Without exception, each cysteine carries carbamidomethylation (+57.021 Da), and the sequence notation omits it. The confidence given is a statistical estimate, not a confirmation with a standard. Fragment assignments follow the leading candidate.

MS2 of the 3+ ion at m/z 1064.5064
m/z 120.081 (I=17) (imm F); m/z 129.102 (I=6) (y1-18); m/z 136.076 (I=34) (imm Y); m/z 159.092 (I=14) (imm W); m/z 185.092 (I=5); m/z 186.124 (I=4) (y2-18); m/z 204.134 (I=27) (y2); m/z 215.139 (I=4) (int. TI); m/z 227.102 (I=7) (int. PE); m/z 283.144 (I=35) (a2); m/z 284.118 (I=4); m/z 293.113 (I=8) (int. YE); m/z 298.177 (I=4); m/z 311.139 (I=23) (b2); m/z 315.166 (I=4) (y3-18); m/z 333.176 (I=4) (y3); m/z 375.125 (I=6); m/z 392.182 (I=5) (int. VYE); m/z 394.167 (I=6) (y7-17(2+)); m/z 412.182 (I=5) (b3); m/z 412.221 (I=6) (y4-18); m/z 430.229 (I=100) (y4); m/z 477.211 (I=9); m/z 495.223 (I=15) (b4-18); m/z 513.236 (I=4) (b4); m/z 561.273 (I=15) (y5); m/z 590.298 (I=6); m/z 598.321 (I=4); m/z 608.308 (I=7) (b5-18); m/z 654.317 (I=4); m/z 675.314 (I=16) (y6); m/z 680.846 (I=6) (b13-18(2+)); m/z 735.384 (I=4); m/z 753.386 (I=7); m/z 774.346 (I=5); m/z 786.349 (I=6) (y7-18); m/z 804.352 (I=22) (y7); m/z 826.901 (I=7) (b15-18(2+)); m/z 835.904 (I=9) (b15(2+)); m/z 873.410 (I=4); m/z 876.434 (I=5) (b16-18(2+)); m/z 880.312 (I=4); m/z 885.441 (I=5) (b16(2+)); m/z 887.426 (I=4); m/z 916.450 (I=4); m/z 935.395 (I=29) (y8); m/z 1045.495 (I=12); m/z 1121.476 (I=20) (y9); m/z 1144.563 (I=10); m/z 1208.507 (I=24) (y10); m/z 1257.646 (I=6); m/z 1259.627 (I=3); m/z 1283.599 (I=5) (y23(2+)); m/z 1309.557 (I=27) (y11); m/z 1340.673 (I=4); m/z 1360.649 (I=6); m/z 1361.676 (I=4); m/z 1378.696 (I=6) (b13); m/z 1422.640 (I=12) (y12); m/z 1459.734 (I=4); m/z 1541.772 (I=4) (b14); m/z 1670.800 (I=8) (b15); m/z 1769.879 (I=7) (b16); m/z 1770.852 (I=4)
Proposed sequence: YFTTIGTLSGHTVYEVITSWMENMPEGK (0.99)
Chemical formula: C144H215N33O45S2 | Monoisotopic mass: 3190.4991 Da | Bonds covered: 18 of 27 | Source protein: Amino acid transporter heavy chain SLC3A1 (Slc3a1, Q91WV7) | Protein positions: 411-438 | Organism: Mus musculus | Neutral mass: 3190.497 Da | Order not fixed by the main ion series: Y1-F2, G6-V13, G27-K28

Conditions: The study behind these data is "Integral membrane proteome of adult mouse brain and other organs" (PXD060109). Origin (species): Mus musculus. The sample: genotype: wild type; material: intestine; extract: integral membrane fraction (carbonate-extracted); time: adult. The digest was prepared with trypsin.